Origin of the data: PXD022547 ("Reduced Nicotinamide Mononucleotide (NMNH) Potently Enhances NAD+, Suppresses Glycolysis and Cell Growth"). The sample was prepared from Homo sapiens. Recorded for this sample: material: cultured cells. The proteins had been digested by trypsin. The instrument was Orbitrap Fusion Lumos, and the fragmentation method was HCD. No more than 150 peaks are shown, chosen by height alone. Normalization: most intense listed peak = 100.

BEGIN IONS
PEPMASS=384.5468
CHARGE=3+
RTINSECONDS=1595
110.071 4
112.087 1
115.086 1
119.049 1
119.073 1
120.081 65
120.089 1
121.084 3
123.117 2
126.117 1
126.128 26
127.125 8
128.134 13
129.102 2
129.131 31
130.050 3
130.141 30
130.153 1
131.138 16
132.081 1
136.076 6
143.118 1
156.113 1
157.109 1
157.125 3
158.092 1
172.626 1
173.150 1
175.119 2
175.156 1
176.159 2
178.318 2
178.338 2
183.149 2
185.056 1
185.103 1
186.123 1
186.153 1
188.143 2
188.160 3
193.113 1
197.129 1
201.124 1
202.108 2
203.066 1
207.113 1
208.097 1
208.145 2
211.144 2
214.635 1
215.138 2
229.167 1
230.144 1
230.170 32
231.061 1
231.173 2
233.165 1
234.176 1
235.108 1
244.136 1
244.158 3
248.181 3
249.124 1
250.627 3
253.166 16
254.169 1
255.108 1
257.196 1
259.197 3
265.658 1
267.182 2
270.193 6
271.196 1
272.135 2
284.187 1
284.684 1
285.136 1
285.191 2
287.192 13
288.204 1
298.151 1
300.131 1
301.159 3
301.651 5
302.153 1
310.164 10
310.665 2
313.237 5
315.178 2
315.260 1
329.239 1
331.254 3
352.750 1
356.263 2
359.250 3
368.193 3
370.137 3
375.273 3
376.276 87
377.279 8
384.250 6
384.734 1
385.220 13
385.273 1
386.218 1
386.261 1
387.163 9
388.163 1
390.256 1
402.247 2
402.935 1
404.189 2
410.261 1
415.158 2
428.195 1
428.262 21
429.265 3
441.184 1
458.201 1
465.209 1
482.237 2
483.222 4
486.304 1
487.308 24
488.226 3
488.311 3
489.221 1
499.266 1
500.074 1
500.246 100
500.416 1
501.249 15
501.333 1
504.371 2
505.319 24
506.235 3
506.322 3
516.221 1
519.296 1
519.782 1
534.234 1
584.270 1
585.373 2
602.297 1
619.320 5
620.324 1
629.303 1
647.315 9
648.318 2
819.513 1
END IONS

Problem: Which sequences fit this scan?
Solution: LRDDFEK[TMT6plex], probability 0.95

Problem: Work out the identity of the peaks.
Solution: 112.09 imm R-NH3, 120.08 imm F, 121.08 imm F iso1, 126.12 tag reporter, 126.13 tag reporter, 127.13 tag reporter, 128.13 tag reporter, 129.13 tag reporter, 130.14 tag reporter, 131.14 tag reporter, 193.11 b3²⁺, 203.07 int DD-CO, 230.17 tag ion, 231.06 int DD, 231.17 tag ion iso1, 244.16 y2-H2O²⁺, 250.63 b4²⁺, 253.17 y2²⁺, 270.19 b2, 271.20 b2 iso1, 272.14 int RD, 359.25 y1-NH3, 368.19 b3-NH3, 376.28 y1, 377.28 y1 iso1, 387.16 int RDD, 388.16 int RDD iso1, 482.24 b4-H2O, 483.22 b4-NH3, 487.31 y2-H2O, 488.31 y2-H2O iso1, 500.25 b4, 501.25 b4 iso1, 505.32 y2, 506.32 y2 iso1, 534.23 int RDDF, 619.32 a5, 620.32 a5 iso1, 629.30 b5-H2O, 647.32 b5, 648.32 b5 iso1

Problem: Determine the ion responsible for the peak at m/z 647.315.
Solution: The ion observed at m/z 647.315 is b5. It represents the first 5 residues (LRDDF), charge 1+.

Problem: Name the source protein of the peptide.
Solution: Thyroid hormone receptor-associated protein 3 (THRAP3, Q9Y2W1), residues 414 to 420.

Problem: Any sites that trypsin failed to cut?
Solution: 1; cleavage was missed after R2.

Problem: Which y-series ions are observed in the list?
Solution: y1 and y2.